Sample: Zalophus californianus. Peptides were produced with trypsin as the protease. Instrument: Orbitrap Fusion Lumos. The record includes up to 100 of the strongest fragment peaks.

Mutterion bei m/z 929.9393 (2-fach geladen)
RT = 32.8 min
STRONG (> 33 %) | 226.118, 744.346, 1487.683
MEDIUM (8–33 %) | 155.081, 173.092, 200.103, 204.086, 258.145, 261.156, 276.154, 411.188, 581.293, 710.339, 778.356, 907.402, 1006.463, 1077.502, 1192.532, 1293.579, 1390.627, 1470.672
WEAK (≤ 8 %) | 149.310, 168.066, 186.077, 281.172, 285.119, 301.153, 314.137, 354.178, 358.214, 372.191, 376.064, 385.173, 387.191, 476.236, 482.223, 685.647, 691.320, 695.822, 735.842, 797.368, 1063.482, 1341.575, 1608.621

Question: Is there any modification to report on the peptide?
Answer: No, there is none to report.

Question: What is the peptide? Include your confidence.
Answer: ATAQPPTDAVESSQAEEK
Confidence in the match: 99%

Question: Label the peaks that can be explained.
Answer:
  276.154 y2
  476.236 y4
  691.320 y6
  778.356 y7
  907.402 y8
  1006.463 y9
  1077.502 y10
  1192.532 y11
  1293.579 y12
  1390.627 y13
  695.822 y13^2+
  1487.683 y14
  744.346 y14^2+
  173.092 b2
  372.191 b4
  258.145 y2-18
  387.191 y3-18
  1470.672 y14-17
  735.842 y14-17^2+
  155.081 b2-18
  226.118 b3-18
  354.178 b4-18
  200.103 int(AQ)
  301.153 int(TAQ)
  314.137 int(PTD)
  385.173 int(PTDA)
  411.188 int(PPTD)
  482.223 int(PPTDA)
  581.293 int(PPTDAV)

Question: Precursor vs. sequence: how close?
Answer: By calculation the m/z is 929.9369, which means an error of +2.6 ppm.